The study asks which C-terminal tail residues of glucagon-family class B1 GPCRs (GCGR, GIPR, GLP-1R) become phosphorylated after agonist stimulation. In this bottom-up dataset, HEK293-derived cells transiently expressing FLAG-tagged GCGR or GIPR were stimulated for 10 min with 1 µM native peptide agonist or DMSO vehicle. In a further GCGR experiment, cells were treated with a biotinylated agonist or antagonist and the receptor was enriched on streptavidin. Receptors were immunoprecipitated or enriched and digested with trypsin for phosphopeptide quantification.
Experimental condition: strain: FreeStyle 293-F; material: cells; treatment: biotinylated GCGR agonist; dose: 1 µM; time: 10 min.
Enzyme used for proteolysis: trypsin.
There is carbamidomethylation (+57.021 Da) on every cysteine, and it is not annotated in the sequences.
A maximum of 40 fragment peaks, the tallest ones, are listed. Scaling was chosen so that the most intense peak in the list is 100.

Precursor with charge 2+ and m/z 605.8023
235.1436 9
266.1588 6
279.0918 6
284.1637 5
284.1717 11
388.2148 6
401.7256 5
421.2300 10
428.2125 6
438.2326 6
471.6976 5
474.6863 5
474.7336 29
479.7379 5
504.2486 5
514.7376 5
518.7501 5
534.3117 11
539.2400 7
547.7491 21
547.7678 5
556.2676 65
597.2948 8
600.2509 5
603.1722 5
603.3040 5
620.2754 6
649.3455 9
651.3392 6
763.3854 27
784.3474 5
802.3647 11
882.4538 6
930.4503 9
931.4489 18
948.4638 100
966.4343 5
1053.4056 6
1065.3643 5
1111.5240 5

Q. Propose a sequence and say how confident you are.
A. VYGQNDIHHK
Confidence in the match: 99%

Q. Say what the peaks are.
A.
- a2, 235.1436
- y2-H2O, 266.1588
- y2, 284.1717
- y3, 421.2300
- y8²⁺, 474.7336
- y4, 534.3117
- y9-NH3²⁺, 547.7491
- y9²⁺, 556.2676
- precursor-NH3²⁺, 597.2948
- y5, 649.3455
- y6, 763.3854
- y8-H2O, 930.4503
- y8-NH3, 931.4489
- y8, 948.4638
- y9, 1111.5240

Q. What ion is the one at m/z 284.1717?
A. m/z 284.1717 is identified as y2, representing the last 2 residues (HK), charge 1+.